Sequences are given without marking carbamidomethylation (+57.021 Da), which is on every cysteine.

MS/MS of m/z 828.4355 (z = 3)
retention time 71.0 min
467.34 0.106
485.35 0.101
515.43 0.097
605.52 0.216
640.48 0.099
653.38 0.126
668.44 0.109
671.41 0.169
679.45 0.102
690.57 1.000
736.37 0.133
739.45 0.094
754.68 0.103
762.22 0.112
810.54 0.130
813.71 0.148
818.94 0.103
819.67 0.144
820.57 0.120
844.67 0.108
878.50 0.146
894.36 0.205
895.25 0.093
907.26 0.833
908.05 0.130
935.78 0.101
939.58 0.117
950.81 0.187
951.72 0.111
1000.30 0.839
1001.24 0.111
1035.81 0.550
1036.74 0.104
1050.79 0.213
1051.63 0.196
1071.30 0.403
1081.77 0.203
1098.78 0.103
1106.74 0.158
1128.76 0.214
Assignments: y9 (939.58); y16^2 (878.50); y17^2 +G (907.26); y18^2 +W (1000.30); y19^2 +A (1035.81); y20^2 +A (1071.30); y21^2 +A (1106.74); b6 (485.35); b6-18 (467.34); b7-18 (653.38); b7 or y7-18 (671.41)
Interpretation: TGLAAAWGECDLIVSHLALGATTR
Confidence in the match: 90%
Runners-up: nothing close
Modified residues: only the fixed ones; Formula: C108H175N31O34S; Calculated monoisotopic mass: 2482.2638 Da; Precursor mass error: +8.4 ppm; Explained intensity: 43%; Cleavages seen: 7 of 23; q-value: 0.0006; Precursor neutral mass: 2482.285 Da; Order taken from the database: T1-L3, E9-S15, H16-R24

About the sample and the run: Sample origin: Cutibacterium granulosum DSM 20700. The enzyme used for digestion was trypsin. Spectra from Orbitrap Fusion Lumos, fragmentation method CID. Fragment m/z values are accurate only to about 0.5.